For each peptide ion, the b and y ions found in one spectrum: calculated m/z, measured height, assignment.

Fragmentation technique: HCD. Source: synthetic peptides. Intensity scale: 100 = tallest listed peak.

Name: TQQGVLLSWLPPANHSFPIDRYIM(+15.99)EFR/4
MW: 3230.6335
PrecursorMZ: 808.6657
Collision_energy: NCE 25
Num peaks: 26
175.119 1 y1+
226.119 3 y3++
230.114 26 b2+
322.187 2 y2+
358.172 6 b3+
415.194 4 b4+
514.262 9 b5+
515.761 2 y7++
627.346 4 b6+
670.328 2 y16+++
702.679 82 y17+++
740.374 10 y18+++
751.877 6 y11++
802.400 6 y19+++
831.411 15 y20+++
869.106 7 y21+++
906.800 11 y22+++
958.830 4 y24+++
1001.516 9 y25+++
1004.989 11 y16++
1013.541 7 b9+
1053.515 100 y17++
1110.057 9 y18++
1126.625 4 b10+
1203.097 5 y19++
1246.613 8 y20++

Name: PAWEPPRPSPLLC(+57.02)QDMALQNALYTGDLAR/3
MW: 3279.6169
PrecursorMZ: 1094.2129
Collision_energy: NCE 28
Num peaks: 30
169.097 42 b2+
175.119 36 y1+
246.156 11 y2+
355.176 66 b3+
359.240 45 y3+
474.267 9 y4+
484.219 100 b4+
531.289 21 y5+
632.336 62 y6+
751.385 12 b13++
795.400 81 y7+
815.414 13 b14++
834.426 12 b7+
872.927 43 b15++
908.484 74 y8+
931.478 13 b8+
973.966 25 b17++
979.521 59 y9+
1018.510 18 b9+
1030.508 39 b18++
1093.564 80 y10+
1221.622 68 y11+
1228.647 24 b11+
1334.706 57 y12+
1341.731 28 b12+
1399.210 88 y25++
1405.743 41 y13+
1501.762 11 b13+
1536.784 19 y14+
1556.771 18 y27++

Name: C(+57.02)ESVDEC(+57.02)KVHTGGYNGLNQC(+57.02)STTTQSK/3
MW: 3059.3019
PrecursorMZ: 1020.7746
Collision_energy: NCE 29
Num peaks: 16
234.145 26 y2+
290.081 98 b2+
362.203 26 y3+
377.113 69 b3+
463.251 42 y4+
564.299 36 y5+
868.854 31 b15++
912.409 48 y8+
977.440 68 y18++
1040.468 45 y9+
1154.511 100 y10+
1154.973 23 b20++
1293.071 83 y23++
1324.616 41 y12+
1342.606 29 y24++
1386.122 46 y25++

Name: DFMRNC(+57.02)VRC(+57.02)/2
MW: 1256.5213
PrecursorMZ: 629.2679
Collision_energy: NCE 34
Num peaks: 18
179.048 22 y1+
263.103 20 b2+
332.647 1 b5++
335.150 9 y2+
394.143 1 b3+
412.663 2 b6++
432.700 3 y6++
434.218 5 y3+
498.220 5 y7++
540.247 17 b8++
550.244 6 b4+
571.754 100 y8++
594.249 7 y4+
664.287 3 b5+
708.292 17 y5+
824.318 6 b6+
864.393 1 y6+
923.386 5 b7+

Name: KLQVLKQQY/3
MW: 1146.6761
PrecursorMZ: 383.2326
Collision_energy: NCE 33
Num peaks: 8
182.081 91 y1+
185.626 6 b3++
242.186 62 b2+
370.245 100 b3+
419.779 11 b7++
469.313 87 b4+
566.293 26 y4+
582.397 31 b5+

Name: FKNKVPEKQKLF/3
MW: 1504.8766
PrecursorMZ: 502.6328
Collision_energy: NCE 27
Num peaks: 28
166.086 35 y1+
259.658 1 b4++
276.171 20 b2+
279.170 11 y2+
309.192 27 b5++
332.213 5 y5++
357.719 3 b6++
390.214 5 b3+
407.265 4 y3+
422.240 5 b7++
445.261 55 y7++
486.287 6 b8++
494.795 7 y8++
518.309 15 b4+
535.324 6 y4+
550.317 3 b9++
558.842 7 y9++
614.364 19 b10++
615.864 100 y10++
617.377 25 b5+
663.419 10 y5+
670.906 35 b11++
679.911 36 y11++
792.461 4 y6+
843.472 3 b7+
889.514 40 y7+
971.567 1 b8+
988.583 5 y8+

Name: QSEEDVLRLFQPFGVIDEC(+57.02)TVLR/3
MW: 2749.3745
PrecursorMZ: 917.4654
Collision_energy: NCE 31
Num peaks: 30
175.119 12 y1+
216.098 15 b2+
288.203 7 y2+
345.140 9 b3+
488.319 7 y4+
503.255 6 y8++
535.777 6 b9++
609.312 11 b10++
648.350 20 y5+
673.341 18 b11++
703.361 49 y12++
777.392 41 y6+
823.912 9 b14++
892.419 86 y7+
957.464 8 b8+
975.517 15 y16++
1005.503 100 y8+
1032.059 16 y17++
1070.548 12 b9+
1081.593 15 y18++
1104.572 16 y9+
1139.107 11 y19++
1161.593 72 y10+
1203.628 20 y20++
1217.616 16 b10+
1268.149 29 y21++
1308.662 19 y11+
1311.665 15 y22++
1345.675 47 b11+
1405.714 88 y12+

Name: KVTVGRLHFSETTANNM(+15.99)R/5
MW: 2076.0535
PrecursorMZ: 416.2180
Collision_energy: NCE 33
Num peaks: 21
175.119 100 y1+
218.602 3 y3++
228.171 7 b2+
275.624 4 y4++
297.856 2 b8+++
321.208 2 b6++
322.154 16 y2+
329.218 2 b3+
346.878 3 b9+++
375.889 16 b10+++
418.903 15 b11+++
436.197 29 y3+
446.280 31 b8++
452.586 6 b12+++
519.814 19 b9++
550.240 22 y4+
563.330 20 b10++
627.851 31 b11++
678.375 12 b12++
728.899 3 b13++
891.552 4 b8+